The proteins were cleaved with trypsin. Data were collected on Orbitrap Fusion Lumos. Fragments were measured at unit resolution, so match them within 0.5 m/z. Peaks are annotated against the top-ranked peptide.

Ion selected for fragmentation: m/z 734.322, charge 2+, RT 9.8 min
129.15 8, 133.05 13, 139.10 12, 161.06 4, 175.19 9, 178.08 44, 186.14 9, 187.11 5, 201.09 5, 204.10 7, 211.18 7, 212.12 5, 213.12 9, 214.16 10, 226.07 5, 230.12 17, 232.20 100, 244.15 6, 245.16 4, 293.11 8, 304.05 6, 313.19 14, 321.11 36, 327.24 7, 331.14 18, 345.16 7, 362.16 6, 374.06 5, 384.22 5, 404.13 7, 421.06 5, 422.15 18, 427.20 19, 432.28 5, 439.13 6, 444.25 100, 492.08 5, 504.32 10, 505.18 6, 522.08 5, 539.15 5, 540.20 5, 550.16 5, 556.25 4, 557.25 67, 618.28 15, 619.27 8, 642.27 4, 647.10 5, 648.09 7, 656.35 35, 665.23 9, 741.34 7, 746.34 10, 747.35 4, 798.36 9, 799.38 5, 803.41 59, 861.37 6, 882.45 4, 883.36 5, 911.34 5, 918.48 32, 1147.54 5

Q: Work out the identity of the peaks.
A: y1+ +R 175.19, y2+ +G 232.20, y4+ +PD 444.25, y5+ +L 557.25, y6+ +V 656.35, y7+ +F 803.41, y8+ +D 918.48, y10+ +TQ 1147.54, b2+ +C(+57.02)C(+57.02) 321.11, b3+ +T 422.15, b4+ +Q 550.16, b5+ +D 665.23, b7+ +FV 911.34, y2-H2O+ 214.16, y4-NH3+ 427.20, b2-NH3+ 304.05, b3-H2O+ 404.13, a1+ 133.05, a2+ 293.11, a7+ 883.36

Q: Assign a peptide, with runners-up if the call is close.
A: C(+57.02)C(+57.02)TQDFVLPDGR, probability 99%

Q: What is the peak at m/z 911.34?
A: m/z 911.34 is identified as b7+, representing the first 7 residues (CCTQDFV), charge 1+.

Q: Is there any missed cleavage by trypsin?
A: Missed sites: 0.

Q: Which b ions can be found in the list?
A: b2, b3, b4, b5 and b7.